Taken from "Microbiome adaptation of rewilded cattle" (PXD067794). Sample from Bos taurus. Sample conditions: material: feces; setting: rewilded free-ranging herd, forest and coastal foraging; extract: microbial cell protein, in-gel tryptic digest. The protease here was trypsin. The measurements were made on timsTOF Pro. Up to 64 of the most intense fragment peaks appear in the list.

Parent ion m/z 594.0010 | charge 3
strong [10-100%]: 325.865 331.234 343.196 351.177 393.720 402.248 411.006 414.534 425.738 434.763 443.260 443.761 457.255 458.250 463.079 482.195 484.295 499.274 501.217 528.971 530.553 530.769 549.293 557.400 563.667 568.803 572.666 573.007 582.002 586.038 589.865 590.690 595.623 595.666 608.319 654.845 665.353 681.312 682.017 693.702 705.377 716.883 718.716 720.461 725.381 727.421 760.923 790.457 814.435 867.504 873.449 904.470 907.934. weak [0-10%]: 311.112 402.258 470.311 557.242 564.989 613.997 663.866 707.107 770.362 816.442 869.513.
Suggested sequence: AEKKEDIVM(ox)YLLALK
Certainty: very strong, 99%
Theoretical neutral mass: 1778.9852 Da
Residues the ladder does not order: A1-E2, K3-D6, A13-K15
Labelled peaks:
331.234 y3
557.400 y5
720.461 y6
867.504 y7
790.457 y13++
351.177 b6++
814.435 b7
457.255 b8++
530.769 b9++
725.381 b12++
425.738 y7-NH3++
716.883 b12-NH3++
572.666 precursor-CH4SO+++